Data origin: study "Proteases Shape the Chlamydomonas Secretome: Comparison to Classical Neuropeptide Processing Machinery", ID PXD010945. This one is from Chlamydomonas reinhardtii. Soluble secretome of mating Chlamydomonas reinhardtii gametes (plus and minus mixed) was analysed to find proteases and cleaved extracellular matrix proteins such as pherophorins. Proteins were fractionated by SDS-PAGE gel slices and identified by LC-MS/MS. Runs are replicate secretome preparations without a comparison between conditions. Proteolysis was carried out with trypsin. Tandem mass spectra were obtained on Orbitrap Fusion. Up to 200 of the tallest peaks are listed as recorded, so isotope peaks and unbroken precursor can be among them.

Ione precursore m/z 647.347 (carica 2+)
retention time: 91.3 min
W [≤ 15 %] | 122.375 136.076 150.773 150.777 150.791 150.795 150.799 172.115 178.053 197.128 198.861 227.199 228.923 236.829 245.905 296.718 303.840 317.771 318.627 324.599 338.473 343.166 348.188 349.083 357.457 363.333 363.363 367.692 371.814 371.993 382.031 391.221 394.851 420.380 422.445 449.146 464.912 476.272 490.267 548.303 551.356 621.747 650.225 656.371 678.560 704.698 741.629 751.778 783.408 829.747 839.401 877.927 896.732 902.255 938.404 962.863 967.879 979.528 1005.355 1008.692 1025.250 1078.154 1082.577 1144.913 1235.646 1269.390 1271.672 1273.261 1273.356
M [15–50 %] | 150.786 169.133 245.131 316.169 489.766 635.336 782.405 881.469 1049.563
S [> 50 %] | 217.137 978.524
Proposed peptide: MIAPVFSSLSNK, 99%
Modifications: none; Molecular formula: C58H96N14O17S; Monoisotopic mass: 1292.6799 Da; Explained intensity: 39%; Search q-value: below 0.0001; Source protein: Thioredoxin o (TRXo, Q84XS0); Protein positions: 79-90; Protein's organism: Chlamydomonas reinhardtii
Ion assignments: a2 (217.137) | b2 (245.131) | b3 (316.169) | y3 (348.188) | y9^2+ (489.766) | y9^2+ 13C (490.267) | y5 (548.303) | y6 (635.336) | y7 (782.405) | y7 13C (783.408) | y8 (881.469) | y9 (978.524) | y9 13C (979.528) | y10 (1049.563)